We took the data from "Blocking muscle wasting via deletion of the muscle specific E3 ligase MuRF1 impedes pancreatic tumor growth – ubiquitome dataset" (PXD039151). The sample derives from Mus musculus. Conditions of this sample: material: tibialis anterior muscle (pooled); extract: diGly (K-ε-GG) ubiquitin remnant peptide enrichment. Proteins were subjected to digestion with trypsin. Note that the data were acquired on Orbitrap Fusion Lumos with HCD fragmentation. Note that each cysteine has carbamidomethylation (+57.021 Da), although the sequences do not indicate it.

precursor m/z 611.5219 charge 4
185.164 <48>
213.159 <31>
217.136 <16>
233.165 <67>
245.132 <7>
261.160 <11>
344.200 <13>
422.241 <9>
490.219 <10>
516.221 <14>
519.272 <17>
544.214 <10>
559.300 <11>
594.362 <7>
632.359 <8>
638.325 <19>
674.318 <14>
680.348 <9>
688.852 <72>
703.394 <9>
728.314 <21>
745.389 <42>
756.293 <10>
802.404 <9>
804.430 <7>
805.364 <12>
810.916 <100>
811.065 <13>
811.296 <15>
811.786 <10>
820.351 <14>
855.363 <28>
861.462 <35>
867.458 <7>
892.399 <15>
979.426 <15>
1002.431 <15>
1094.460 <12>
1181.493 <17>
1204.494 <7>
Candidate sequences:
1) FIYENHPDVFSDSSMDHFQK	confident
Mods: none | Calculated mass: 2442.0587 Da | Mass error: -0.1 ppm | Protein's organism: Mus musculus | Order not fixed by the main ion series: F1-I2, Y3-H6, P7-F10, M15-D16, F18-K20
Assignments:
185.164 <48> ?
213.159 <31> ?
217.136 <16> ?
233.165 <67> a2
245.132 <7> ?
261.160 <11> b2
344.200 <13> ?
422.241 <9> y3
490.219 <10> y8++
516.221 <14> ?
519.272 <17> ?
544.214 <10> internal YENH
559.300 <11> y4
594.362 <7> ?
632.359 <8> ?
638.325 <19> ?
674.318 <14> ?
680.348 <9> ?
688.852 <72> ?
703.394 <9> ?
728.314 <21> y18+++
745.389 <42> ?
756.293 <10> ?
802.404 <9> ?
804.430 <7> ?
805.364 <12> y6
810.916 <100> ?
811.065 <13> ?
811.296 <15> ?
811.786 <10> ?
820.351 <14> y14++
855.363 <28> ?
861.462 <35> ?
867.458 <7> ?
892.399 <15> y7
979.426 <15> y8
1002.431 <15> ?
1094.460 <12> y9
1181.493 <17> y10
1204.494 <7> ?